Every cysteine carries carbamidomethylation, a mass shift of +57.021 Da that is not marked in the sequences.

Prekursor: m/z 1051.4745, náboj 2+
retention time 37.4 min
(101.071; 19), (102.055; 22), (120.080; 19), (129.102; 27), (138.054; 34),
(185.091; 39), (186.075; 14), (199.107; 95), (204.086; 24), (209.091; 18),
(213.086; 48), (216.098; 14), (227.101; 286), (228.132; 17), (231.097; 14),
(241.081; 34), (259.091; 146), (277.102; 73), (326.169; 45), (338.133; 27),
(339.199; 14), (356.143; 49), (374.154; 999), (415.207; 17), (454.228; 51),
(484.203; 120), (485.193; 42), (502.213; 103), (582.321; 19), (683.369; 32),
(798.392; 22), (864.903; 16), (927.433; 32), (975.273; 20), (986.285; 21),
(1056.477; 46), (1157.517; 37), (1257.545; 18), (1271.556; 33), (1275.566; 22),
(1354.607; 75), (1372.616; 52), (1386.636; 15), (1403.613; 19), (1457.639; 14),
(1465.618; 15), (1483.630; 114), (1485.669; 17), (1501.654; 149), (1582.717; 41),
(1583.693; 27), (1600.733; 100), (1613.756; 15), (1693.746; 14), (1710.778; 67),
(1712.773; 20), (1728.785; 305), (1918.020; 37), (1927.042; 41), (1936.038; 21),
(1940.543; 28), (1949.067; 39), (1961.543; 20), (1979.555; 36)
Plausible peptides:
#1 DPIQKTDEETNTEVQPEE: 99%
PTMs: none; Molecular formula: C86H136N22O39; Monoisotopic mass: 2100.9335 Da; Mass error: +0.4 ppm; Bonds covered: 14 of 17; Source protein: Defensin, alpha, 40 (Defa40, L7N231); Precursor neutral mass: 2100.934 Da; Order not fixed by the main ion series: D1-P2, N11-T12
Peaks accounted for: y3 374.15; b15 1728.79; int. PE 227.10; b13 1501.65; y2-18 259.09; y4-18 484.20; y4 502.21; b14 1600.73; int. PE-28 199.11; b12-18 1354.61; y2 277.10; b15-18 1710.78; b12 1372.62; b4 454.23; y3-18 356.14; b2 213.09; b9 1056.48; b3 326.17; b14-18 1582.72; a2 185.09; b10 1157.52; b8 927.43; b6 683.37; b14-17 1583.69; b7 798.39; imm(E) 102.06; b5 582.32; imm(Q) 101.07; int. PE-18 209.09; int. VQ 228.13; b15^2 864.90; int. PIQ 339.20; int. TN 216.10; int. ET 231.10

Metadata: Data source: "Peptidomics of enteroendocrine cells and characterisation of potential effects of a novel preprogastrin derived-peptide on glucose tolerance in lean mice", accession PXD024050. Sample origin: Mus musculus. The workflow contained no protease digestion step. Instrument: Q Exactive.